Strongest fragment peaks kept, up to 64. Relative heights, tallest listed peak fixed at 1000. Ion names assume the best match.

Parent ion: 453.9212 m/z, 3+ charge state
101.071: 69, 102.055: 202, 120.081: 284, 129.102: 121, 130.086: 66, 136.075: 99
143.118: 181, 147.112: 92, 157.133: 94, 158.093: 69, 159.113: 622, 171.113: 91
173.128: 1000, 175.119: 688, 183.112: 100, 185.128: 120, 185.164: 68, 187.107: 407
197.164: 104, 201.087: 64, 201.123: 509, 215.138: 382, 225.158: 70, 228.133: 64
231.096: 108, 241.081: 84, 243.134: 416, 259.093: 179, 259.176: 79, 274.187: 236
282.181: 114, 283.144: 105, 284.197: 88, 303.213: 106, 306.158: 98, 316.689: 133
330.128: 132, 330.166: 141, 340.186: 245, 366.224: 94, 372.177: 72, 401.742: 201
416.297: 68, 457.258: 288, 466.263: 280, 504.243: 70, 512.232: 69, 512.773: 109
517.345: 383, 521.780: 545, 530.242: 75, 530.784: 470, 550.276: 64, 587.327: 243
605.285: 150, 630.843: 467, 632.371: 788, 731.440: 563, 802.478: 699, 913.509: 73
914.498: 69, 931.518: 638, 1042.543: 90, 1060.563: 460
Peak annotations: 175.119 = y1 +R | 303.213 = y2 +K | 416.297 = y3 +L | 517.345 = y4 +T | 259.176 = y4^2 | 632.371 = y5 +D | 316.689 = y5^2 | 731.440 = y6 +V | 366.224 = y6^2 | 802.478 = y7 +A | 401.742 = y7^2 | 931.518 = y8 +E | 466.263 = y8^2 | 1060.563 = y9 +E | 530.784 = y9^2 | 587.327 = y10^2 +L | 630.843 = y11^2 +S | 187.107 = b2 +VS | 158.093 = y1-17 | 913.509 = y8-18 | 914.498 = y8-17 | 457.258 = y8-18^2 | 1042.543 = y9-18 | 521.780 = y9-18^2 | 282.181 = b3-18 | 159.113 = a2 | 143.118 = int AV-28 | 171.113 = int AV | 173.128 = int SL-28 | 183.112 = int SL-18 | 201.087 = int EA | 201.123 = int SL | 215.138 = int TL | 231.096 = int EE-28 | 241.081 = int EE-18 | 243.134 = int LE | 259.093 = int EE | 330.128 = int EEA | 330.166 = int SLE | 372.177 = int LEE | 102.055 = imm E
Best candidate: VSLEEAVDTLKR
How sure: 99%
PTMs: none; Error: +0.9 ppm; Explained intensity: 83%; Cleavages seen: 11 of 11; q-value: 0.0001; Source protein: Pre-mRNA-splicing factor SYF1 (AXG93_2036s1020, A0A176VVV3); Position in protein: 790-801; Species: Marchantia polymorpha; Precursor neutral mass: 1358.742 Da

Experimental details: The sample material stems from Marchantia polymorpha. Experimental condition: run type: fraction series; material: thallus with rhizoids; pooled conditions: Tak-1, Tak-2, Mpfer-1, Mpmri-1; extract: strong cation exchange fractionation; fraction: SCX fraction 7. The peptides come from proteins digested with trypsin. Data were collected with HCD fragmentation on Q Exactive Plus.